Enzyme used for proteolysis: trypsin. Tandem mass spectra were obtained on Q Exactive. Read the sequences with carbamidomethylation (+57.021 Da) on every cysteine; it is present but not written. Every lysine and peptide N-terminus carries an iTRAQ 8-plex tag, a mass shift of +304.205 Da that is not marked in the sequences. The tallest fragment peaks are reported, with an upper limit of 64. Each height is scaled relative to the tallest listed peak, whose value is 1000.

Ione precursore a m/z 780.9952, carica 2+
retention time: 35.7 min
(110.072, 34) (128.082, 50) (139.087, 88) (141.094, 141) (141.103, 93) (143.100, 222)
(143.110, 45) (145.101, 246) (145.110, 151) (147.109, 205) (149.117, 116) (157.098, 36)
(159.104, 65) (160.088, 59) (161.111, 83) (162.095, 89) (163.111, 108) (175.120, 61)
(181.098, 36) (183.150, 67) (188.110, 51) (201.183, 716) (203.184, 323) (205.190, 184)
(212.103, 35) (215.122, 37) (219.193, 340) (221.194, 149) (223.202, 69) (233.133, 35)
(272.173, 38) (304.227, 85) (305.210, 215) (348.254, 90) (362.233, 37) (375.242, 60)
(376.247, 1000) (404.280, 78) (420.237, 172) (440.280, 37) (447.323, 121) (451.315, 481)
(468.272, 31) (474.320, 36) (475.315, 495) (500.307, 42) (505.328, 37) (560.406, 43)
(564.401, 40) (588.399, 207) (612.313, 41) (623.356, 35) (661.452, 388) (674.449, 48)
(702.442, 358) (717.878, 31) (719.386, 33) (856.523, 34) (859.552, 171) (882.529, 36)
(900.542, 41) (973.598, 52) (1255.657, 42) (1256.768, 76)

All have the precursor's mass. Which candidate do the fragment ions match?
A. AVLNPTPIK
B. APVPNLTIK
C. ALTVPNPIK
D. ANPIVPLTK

Answer: A
b and y ions matched to peaks: 10 for A, 3 for B, 5 for C and 2 for D.

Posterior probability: 99%
Fragment assignments:
212.10  int. NP
305.21  intact tag
348.25  a1
376.25  b1
447.32  a2
451.32  y1
475.32  b2
560.41  a3
564.40  y2
588.40  b3
661.45  y3
674.45  a4
702.44  b4
859.55  y5
882.53  b6-H2O
900.54  b6
973.60  y6